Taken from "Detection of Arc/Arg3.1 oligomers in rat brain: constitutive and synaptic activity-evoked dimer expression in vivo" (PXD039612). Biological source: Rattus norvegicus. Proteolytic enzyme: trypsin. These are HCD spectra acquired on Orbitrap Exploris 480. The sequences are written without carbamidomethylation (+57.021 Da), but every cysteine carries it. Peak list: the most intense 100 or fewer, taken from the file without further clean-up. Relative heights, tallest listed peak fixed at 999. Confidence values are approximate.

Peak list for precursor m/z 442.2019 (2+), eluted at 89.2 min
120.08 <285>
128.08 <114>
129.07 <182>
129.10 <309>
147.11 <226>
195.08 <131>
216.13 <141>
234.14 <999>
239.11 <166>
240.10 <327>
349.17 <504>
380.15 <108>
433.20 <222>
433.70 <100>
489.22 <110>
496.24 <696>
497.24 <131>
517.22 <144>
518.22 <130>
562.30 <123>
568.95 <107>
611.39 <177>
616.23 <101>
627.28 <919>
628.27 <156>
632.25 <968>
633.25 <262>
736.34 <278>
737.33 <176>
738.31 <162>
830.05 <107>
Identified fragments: 147.11 is y(1)+ +K | 234.14 is y(2)+ +S | 349.17 is y(3)+ +D | 496.24 is y(4)+ +F | 627.28 is y(5)+ +M | 129.10 is y(1)-H2O+ | 216.13 is y(2)-H2O+ | 738.31 is y(6)-NH3+ | 239.11 is b(2)-H2O+ | 240.10 is b(2)-NH3+ | 517.22 is b(4)-H2O+ | 632.25 is b(5)-H2O+ | 433.20 is p-H2O++ | 120.08 is imm F | 433.70 is p-H2O++ 13C | 497.24 is y(4)+ 13C | 633.25 is b(5)-H2O+ 13C
Sequence: QQMFDSK
Confidence in the match: high, 99%
Chemical formula: C37H58N10O13S; Intensity explained: 77%; Bond coverage: 5 of 6; Precursor neutral mass: 882.389 Da; Order not shown by the fragments: none